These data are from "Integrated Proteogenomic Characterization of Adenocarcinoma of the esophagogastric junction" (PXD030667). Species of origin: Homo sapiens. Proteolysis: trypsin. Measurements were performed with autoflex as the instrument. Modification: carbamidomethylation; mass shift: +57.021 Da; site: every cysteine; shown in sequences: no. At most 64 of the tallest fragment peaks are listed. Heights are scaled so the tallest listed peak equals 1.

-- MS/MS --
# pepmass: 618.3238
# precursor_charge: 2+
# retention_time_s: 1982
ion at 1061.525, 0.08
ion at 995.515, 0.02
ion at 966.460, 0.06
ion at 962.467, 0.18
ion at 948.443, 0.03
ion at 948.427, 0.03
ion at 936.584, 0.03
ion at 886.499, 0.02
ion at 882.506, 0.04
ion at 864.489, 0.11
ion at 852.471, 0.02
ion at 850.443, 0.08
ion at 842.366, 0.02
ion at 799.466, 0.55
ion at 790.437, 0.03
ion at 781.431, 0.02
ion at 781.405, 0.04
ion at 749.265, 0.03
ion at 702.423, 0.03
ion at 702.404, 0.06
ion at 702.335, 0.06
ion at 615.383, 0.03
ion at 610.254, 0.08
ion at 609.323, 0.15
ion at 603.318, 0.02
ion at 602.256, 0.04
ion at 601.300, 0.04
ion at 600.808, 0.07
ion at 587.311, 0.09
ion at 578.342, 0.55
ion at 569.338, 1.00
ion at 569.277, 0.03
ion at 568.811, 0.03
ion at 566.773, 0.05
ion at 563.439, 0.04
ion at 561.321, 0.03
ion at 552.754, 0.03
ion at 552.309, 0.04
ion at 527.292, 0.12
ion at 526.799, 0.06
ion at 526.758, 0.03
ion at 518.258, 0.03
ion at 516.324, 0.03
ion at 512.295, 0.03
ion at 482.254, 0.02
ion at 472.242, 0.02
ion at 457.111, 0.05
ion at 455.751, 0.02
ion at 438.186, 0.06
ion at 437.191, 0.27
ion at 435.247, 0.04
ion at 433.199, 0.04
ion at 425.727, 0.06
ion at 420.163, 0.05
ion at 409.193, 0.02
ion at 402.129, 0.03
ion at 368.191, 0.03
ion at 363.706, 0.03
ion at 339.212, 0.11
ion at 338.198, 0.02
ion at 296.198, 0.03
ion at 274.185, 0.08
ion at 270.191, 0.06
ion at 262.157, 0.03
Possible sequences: {"LRS[Phospho]PSVLEVR": "99%"}
Mods: phosphorylation on S3 | Monoisotopic mass: 1234.6435 Da | Error: -8.4 ppm | Protein: Rab-3A-interacting protein (RAB3IP, Q96QF0) | Position in protein: 161-170 | Species: Homo sapiens
Peak annotations: 262.157 b5-H3PO4^2, 270.191 b2, 274.185 y2, 339.212 b3-H3PO4, 409.193 a3, 420.163 b3-NH3, 437.191 b3, 516.324 y4, 569.338 parent-H3PO4^2, 609.323 parent-H2O^2, 615.383 y5, 702.335 b6-H2O, 702.423 y6, 799.466 y7, 864.489 b8-H3PO4, 948.443 y8-H2O, 962.467 b8, 966.460 y8, 1061.525 b9